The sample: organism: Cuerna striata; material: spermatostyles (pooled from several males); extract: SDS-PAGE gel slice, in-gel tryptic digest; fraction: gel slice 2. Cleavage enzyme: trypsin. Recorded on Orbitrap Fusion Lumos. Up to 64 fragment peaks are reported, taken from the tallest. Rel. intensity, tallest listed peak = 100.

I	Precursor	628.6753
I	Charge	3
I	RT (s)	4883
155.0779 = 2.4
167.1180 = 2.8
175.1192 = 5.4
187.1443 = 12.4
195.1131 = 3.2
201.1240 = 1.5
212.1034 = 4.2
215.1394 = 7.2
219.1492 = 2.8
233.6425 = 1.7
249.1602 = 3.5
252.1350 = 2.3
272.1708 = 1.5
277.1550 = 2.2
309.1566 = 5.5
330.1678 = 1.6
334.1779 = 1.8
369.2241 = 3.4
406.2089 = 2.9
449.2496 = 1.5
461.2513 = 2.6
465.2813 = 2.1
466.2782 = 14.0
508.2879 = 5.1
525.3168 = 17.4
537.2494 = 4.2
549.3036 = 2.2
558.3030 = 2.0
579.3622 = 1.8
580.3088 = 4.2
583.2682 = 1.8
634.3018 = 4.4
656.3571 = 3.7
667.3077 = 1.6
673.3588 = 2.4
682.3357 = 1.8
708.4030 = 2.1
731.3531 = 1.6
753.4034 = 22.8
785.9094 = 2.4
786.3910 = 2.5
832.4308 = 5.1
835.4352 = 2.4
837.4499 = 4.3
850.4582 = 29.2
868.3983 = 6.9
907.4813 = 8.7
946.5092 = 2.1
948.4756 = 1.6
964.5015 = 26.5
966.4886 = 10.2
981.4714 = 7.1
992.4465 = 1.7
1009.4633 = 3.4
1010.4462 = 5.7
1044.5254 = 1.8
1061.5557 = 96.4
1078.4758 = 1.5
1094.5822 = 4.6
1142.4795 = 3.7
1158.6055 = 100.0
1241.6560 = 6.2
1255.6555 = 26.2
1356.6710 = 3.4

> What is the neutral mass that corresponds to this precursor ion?
A neutral mass of 1883.004 Da follows from (m/z − 1.00728) × 3.

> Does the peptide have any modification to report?
No, none.

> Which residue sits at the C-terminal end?
R = arginine.

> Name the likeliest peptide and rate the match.
#1 TLVTLDFKEEELPPPR (confidence 99%)

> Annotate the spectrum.
b10-H2O = 1158.6055, y4 = 466.2782, a2 = 187.1443, y8 = 966.4886, b2 = 215.1394, y10 = 1241.6560, y1 = 175.1192, y9 = 1094.5822, y7 = 837.4499, y3 = 369.2241, y11 = 1356.6710, y13²⁺ = 785.9094, y14²⁺ = 835.4352, y6 = 708.4030, y5 = 579.3622, y4²⁺ = 233.6425, internal-TLD = 330.1678, y8-H2O = 948.4756, y4-NH3 = 449.2496, y2 = 272.1708

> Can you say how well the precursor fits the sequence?
From the calculated m/z, 628.6753, an error of 0.0 ppm follows.

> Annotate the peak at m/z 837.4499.
For m/z 837.4499, the assignment is y7: the last 7 residues (EELPPPR), charge 1+.